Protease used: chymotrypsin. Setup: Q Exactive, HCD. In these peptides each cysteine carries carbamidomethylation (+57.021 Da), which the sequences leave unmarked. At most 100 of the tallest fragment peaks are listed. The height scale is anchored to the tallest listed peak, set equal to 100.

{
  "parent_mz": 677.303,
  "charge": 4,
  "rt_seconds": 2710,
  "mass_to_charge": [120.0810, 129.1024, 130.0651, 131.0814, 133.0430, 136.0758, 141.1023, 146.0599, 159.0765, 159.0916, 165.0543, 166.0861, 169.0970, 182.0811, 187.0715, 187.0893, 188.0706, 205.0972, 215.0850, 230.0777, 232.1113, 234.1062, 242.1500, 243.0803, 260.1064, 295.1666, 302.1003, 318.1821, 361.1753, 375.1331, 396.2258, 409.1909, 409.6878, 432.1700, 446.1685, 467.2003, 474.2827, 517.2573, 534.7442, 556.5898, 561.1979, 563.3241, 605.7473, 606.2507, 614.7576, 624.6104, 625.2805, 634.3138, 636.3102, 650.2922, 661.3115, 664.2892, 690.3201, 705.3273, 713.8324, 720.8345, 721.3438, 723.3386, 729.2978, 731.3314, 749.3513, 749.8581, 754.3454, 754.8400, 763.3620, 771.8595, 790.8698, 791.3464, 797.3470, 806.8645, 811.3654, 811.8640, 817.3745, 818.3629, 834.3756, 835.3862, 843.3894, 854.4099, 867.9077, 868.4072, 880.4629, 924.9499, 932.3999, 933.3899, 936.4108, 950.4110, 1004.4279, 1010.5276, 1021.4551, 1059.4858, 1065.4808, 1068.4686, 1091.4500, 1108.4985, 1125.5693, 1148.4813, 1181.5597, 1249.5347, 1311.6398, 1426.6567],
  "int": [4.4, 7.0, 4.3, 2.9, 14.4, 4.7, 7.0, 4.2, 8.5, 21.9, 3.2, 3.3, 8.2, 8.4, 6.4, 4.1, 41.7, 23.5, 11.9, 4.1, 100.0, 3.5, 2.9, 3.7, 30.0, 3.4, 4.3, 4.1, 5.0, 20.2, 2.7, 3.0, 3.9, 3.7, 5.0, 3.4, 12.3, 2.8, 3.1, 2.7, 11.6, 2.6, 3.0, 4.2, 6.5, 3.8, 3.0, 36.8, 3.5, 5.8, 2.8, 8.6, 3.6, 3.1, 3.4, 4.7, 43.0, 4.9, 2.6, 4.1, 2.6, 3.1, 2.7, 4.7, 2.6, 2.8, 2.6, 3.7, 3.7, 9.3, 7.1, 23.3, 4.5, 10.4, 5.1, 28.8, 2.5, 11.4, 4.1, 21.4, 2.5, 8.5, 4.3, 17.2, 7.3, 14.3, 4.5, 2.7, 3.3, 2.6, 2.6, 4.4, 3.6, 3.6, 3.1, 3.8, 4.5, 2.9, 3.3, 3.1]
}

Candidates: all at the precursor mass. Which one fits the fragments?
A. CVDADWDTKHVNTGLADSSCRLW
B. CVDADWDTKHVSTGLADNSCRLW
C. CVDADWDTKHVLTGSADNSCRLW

Candidate C. Series b and y, matched ions: 15 for A, 21 for B and 23 for C.

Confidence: 90%
Fragment annotation:
205.0972  y1+
318.1821  y2+
474.2827  y3+
634.3138  y4+
721.3438  y5+
361.1753  y5++
835.3862  y6+
950.4110  y7+
1021.4551  y8+
1108.4985  y9+
690.3201  y12++
754.3454  y19+++
260.1064  b2+
375.1331  b3+
446.1685  b4+
561.1979  b5+
1091.4500  b9+
614.7576  b10++
664.2892  b11++
720.8345  b12++
843.3894  b15++
936.4108  b17++
624.6104  b17+++
817.3745  y6-H2O+
818.3629  y6-NH3+
409.1909  y6-H2O++
409.6878  y6-NH3++
932.3999  y7-H2O+
933.3899  y7-NH3+
467.2003  y7-NH3++
1004.4279  y8-NH3+
1148.4813  y10-NH3+
1249.5347  y11-NH3+
731.3314  y13-NH3++
605.7473  b10-H2O++
606.2507  b10-NH3++
790.8698  b14-H2O++
791.3464  b14-NH3++
834.3756  b15-H2O++
133.0430  a1+
232.1113  a2+
131.0814  int TG-CO
159.0765  int TG
187.0715  int DA
230.0777  int DN
302.1003  int DAD
517.2573  int SCRL
159.0916  imm W